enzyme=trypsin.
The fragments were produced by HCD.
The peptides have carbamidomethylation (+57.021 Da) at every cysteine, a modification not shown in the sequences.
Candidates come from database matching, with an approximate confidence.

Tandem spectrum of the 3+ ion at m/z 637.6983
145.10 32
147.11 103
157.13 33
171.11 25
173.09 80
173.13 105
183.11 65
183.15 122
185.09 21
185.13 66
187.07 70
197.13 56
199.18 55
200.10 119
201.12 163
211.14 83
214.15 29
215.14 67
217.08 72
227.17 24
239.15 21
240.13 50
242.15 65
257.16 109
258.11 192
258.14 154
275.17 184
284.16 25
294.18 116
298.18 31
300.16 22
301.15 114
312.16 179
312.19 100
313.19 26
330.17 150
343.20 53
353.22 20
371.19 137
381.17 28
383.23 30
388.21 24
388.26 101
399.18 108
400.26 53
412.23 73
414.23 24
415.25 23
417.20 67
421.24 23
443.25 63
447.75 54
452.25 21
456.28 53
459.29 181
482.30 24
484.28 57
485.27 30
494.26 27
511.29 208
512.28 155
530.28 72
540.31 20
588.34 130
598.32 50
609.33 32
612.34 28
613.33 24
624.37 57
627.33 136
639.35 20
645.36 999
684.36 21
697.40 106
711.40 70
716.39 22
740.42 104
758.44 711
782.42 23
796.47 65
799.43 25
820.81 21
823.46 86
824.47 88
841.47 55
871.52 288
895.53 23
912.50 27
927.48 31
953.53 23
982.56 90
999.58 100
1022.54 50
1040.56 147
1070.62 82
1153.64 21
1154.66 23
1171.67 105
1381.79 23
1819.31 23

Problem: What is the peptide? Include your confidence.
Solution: ISELSPITAQILGEALQK (high)

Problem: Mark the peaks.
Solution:
m/z 147.11: y1
m/z 275.17: y2
m/z 388.26: y3
m/z 459.29: y4
m/z 588.34: y5
m/z 645.36: y6
m/z 758.44: y7
m/z 871.52: y8
m/z 999.58: y9
m/z 1070.62: y10
m/z 1171.67: y11
m/z 201.12: b2
m/z 330.17: b3
m/z 443.25: b4
m/z 530.28: b5
m/z 627.33: b6
m/z 740.42: b7
m/z 841.47: b8
m/z 912.50: b9
m/z 1040.56: b10
m/z 1153.64: b11
m/z 257.16: y2-H2O
m/z 258.14: y2-NH3
m/z 982.56: y9-NH3
m/z 183.11: b2-H2O
m/z 312.16: b3-H2O
m/z 609.33: b6-H2O
m/z 823.46: b8-H2O
m/z 1022.54: b10-H2O
m/z 173.13: a2
m/z 415.25: a4
m/z 145.10: int TA-CO
m/z 157.13: int AL-CO
m/z 171.11: int LG
m/z 173.09: int TA
m/z 183.15: int PI-CO
m/z 185.09: int SP
m/z 185.13: int AL
m/z 187.07: int GE
m/z 197.13: int IT-H2O
m/z 199.18: int IL-CO
m/z 200.10: int AQ
m/z 211.14: int PI
m/z 214.15: int QI-CO
m/z 215.14: int IT
m/z 217.08: int SE
m/z 227.17: int IL
m/z 242.15: int QI
m/z 258.11: int GEA
m/z 294.18: int PIT-H2O
m/z 298.18: int LSP
m/z 300.16: int LGE
m/z 301.15: int TAQ
m/z 312.19: int PIT
m/z 371.19: int LGEA
m/z 383.23: int PITA
m/z 414.23: int ITAQ
m/z 417.20: int SELS
m/z 511.29: int PITAQ
m/z 624.37: int PITAQI

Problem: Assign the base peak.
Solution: The ion at m/z 645.36 is y6, corresponding to the last 6 residues (GEALQK), charge 1+.